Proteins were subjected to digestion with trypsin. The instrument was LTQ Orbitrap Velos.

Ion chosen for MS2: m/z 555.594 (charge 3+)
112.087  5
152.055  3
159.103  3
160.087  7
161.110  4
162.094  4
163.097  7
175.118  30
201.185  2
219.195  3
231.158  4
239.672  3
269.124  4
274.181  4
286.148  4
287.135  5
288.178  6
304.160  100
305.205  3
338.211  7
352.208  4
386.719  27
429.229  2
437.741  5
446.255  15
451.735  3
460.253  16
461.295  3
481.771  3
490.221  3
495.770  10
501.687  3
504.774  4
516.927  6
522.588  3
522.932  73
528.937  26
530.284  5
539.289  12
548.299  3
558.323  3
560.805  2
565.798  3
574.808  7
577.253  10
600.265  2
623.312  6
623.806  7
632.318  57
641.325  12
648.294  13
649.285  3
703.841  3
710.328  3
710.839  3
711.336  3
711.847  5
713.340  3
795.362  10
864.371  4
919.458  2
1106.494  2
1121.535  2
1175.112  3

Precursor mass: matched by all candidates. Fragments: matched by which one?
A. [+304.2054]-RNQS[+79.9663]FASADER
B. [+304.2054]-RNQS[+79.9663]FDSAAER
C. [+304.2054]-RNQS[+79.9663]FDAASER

Candidate A: [+304.2054]-RNQS[+79.9663]FASADER. b and y ion matches: 10 for A, 7 for B and 7 for C.

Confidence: 0.99
Fragment ions: 175.118 [y1]; 304.160 [y2]; 490.221 [y4]; 577.253 [y5]; 648.294 [y6]; 795.362 [y7]; 231.158 [b1²⁺]; 288.178 [b2²⁺]; 352.208 [b3²⁺]; 623.806 [b8²⁺]; 286.148 [y2-H2O]; 287.135 [y2-NH3]; 864.371 [y8-H3PO4]; 1106.494 [y10-H3PO4]; 558.323 [b2-NH3]; 386.719 [b4-H3PO4²⁺]; 460.253 [b5-H3PO4²⁺]; 495.770 [b6-H3PO4²⁺]; 539.289 [b7-H3PO4²⁺]; 574.808 [b8-H3PO4²⁺]; 632.318 [b9-H3PO4²⁺]; 522.932 [parent-H3PO4³⁺]; 112.087 [R-NH3 immonium]